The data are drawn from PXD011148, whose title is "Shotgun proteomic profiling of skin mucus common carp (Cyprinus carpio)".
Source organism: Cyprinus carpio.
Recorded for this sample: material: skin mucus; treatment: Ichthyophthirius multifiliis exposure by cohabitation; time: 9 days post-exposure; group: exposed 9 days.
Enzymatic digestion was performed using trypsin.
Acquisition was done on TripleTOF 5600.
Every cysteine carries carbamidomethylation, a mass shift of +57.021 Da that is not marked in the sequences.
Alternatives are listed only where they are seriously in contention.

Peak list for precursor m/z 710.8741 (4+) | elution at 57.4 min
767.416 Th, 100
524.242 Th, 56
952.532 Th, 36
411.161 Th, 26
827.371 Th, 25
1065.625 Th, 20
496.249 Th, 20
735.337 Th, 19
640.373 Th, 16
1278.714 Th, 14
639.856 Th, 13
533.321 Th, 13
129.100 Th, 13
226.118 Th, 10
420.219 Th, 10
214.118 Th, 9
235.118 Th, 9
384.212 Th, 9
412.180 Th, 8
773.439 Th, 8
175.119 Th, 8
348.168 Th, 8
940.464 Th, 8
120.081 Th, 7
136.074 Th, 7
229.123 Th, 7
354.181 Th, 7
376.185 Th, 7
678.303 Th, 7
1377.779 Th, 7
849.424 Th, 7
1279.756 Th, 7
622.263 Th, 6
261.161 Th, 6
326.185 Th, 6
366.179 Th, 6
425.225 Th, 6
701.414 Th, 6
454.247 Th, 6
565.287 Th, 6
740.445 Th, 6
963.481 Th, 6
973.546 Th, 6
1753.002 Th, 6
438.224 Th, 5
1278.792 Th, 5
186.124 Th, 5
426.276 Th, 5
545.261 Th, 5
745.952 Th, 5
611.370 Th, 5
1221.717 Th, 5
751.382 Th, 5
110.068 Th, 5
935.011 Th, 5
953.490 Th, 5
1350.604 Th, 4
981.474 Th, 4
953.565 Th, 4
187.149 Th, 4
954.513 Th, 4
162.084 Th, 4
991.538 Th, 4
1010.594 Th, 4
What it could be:
1) ASHDIPGGPQQFDLVGGVLGKPHITSGR (90%)
Molecular formula: C125H198N38O38
Theoretical neutral mass: 2839.4729 Da
Intensity explained: 62%
Bond coverage: 13 of 27
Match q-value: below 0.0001
Precursor neutral mass: 2839.467 Da
Order taken from the database: A1-D4, P6-G8, P9-Q11, F12-D13, G17-V18, G20-K21, P22-I24, T25-G27
Explained peaks:
F immonium: 120.081
y1: 175.119
int. GK: 186.124
int. VGG: 214.118
int. PQ: 226.118
int. PH: 235.118
int. HDI: 366.179
int. FDL: 376.185
y7(2+): 384.212
b4: 411.161
y4: 420.219
a5: 496.249
b5: 524.242
y10(2+): 533.321
y13(2+): 639.856
b8: 735.337
y15(2+): 745.952
y7: 767.416
y9: 952.532
y10: 1065.625
y12: 1221.717
y13: 1278.714
b13: 1350.604
y14: 1377.779
y17: 1753.002